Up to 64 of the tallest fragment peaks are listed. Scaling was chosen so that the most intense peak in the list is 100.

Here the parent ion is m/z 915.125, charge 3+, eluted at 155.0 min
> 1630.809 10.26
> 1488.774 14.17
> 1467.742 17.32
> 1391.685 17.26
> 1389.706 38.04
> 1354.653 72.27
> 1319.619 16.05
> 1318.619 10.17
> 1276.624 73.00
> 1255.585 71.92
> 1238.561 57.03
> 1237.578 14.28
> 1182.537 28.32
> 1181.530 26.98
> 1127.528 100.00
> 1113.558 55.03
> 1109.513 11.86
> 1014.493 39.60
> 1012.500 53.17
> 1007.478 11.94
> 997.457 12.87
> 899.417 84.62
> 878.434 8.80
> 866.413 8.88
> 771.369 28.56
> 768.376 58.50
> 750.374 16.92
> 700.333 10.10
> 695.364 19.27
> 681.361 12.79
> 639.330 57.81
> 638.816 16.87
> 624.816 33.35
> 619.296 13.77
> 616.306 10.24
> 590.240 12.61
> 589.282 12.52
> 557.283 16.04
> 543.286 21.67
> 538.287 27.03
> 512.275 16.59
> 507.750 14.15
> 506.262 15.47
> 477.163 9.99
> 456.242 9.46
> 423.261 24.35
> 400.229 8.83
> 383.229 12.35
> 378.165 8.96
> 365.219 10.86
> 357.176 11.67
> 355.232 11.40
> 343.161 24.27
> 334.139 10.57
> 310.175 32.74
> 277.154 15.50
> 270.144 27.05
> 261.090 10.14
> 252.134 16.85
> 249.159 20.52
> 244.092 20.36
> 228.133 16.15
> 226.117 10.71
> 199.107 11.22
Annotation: 1127.528 = y9 | 899.417 = y7 | 1276.624 = b11 | 1354.653 = y11 | 1255.585 = y10 | 768.376 = y6 | 639.330 = y5 | 1238.561 = y10-NH3 | 1113.558 = b10 | 1012.500 = y8 | 1014.493 = b9 | 1389.706 = b12 | 310.175 = y2 | 771.369 = b7 | 270.144 = b3 | 538.287 = y4 | 423.261 = y3 | 343.161 = int(VQD) | 249.159 = int(YI-CO) | 244.092 = int(QD) | 695.364 = b12++ | 1467.742 = y12 | 638.816 = b11++ | 252.134 = b3-H2O | 512.275 = b5 | 228.133 = int(VQ) | 557.283 = b10++ | 277.154 = int(YI) | 506.262 = int(KDVY) | 1237.578 = y10-H2O | 1488.774 = b13 | 507.750 = b9++ | 619.296 = y10-H2O++ | 997.457 = b9-NH3 | 383.229 = b4 | 1109.513 = y9-H2O | 357.176 = int(QDL) | 355.232 = a4 | 199.107 = int(PT) | 365.219 = b4-H2O | 1630.809 = y13 | 261.090 = int(ME) | 700.333 = int(PTIEQM) | 477.163 = int(METD) | 456.242 = int(IVQD) | 378.165 = int(DVY)
Sequence: APTIEQMKDVYIVQDLMETDLYK
Assignment confidence: secure, 99%
Mods: none; Elemental formula: C122H195N27O40S2; Matched intensity: 83%; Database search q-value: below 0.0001; Measured neutral mass: 2742.353 Da; Stretches of unproven order: A1-T3, Q6-M7, K8-D9, Y22-K23

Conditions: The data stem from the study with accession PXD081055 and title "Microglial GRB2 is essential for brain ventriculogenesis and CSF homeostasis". The specimen is from Mus musculus. Sample details: material: whole brain; genotype: microglia-specific Grb2 knockout (Cx3cr1-Cre Grb2 fl/fl); health: hydrocephalus. Protein digestion was performed with trypsin. The instrument in this experiment was Q Exactive Plus; ions were fragmented by HCD.